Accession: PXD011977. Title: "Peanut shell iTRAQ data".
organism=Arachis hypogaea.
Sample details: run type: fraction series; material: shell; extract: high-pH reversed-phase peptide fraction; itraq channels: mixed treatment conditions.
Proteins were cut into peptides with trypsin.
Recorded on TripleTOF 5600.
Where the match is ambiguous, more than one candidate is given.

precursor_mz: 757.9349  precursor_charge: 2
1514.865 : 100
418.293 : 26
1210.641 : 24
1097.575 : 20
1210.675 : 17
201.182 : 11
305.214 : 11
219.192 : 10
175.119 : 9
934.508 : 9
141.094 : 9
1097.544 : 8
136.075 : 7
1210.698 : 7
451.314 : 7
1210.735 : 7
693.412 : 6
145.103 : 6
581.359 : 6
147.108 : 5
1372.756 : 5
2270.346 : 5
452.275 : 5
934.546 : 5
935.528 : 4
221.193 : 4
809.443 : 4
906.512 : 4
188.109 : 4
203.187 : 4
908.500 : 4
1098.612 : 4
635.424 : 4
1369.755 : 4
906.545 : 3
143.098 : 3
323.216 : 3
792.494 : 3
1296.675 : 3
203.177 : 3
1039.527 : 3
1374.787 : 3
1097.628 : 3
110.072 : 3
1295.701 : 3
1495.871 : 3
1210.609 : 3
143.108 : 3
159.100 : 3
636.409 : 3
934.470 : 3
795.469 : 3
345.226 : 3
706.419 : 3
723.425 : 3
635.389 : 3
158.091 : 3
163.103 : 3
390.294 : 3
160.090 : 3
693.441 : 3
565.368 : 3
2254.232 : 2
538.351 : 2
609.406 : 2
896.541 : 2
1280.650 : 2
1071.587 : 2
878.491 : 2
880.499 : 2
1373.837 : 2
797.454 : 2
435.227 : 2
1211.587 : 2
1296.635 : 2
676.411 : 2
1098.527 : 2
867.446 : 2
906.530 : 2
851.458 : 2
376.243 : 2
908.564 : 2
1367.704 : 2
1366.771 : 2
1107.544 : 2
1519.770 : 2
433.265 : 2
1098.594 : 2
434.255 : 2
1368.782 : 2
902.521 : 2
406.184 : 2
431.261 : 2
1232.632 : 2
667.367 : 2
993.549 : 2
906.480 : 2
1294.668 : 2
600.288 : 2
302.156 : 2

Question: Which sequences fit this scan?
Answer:
  (+304.21)-LYGGNVYVGLR - 0.99

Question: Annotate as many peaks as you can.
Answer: 1514.865 [parent+], 418.293 [b1+], 1210.641 [b9-NH3+], 1097.575 [y10+], 305.214 [cleaved tag], 175.119 [y1+], 934.508 [y9+], 136.075 [immonium Y], 581.359 [b2+], 809.443 [b5+], 908.500 [b6+], 345.226 [y3+], 706.419 [y6+], 158.091 [y1-NH3+], 390.294 [a1+], 1071.587 [b7+]

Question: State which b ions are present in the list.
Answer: b1, b2, b5, b6 and b7.

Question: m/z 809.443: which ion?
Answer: The peak at m/z 809.443 belongs to b5+, i.e. the first 5 residues (LYGGN), charge 1+.